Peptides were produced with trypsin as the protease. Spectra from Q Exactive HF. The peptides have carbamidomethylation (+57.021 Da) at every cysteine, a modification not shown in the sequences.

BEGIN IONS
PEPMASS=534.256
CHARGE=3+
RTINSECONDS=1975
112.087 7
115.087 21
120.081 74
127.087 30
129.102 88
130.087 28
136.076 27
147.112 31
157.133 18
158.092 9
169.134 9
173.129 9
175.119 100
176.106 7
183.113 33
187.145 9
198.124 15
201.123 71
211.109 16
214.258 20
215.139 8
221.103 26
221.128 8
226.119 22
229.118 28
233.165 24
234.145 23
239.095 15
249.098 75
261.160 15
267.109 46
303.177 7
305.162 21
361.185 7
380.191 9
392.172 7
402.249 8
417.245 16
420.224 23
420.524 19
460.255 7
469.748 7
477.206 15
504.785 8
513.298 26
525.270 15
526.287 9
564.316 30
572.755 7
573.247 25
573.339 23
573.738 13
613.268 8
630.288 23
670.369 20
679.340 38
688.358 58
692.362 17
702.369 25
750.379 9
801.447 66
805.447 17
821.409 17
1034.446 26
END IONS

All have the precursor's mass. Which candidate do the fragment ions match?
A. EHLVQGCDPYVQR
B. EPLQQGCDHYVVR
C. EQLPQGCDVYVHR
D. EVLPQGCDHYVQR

Pick D, EVLPQGCDHYVQR.

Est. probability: 0.99
Identified fragments:
112.087,Imm-R-NH3
136.076,Imm-Y
158.092,y1-NH3
175.119,y1
201.123,a2
211.109,b2-H2O
229.118,b2
303.177,y2
402.249,y3
420.524,y10(3+)
572.755,y9-H2O(2+)
573.247,y9-NH3(2+)
630.288,y10(2+)
702.369,y5
1034.446,y8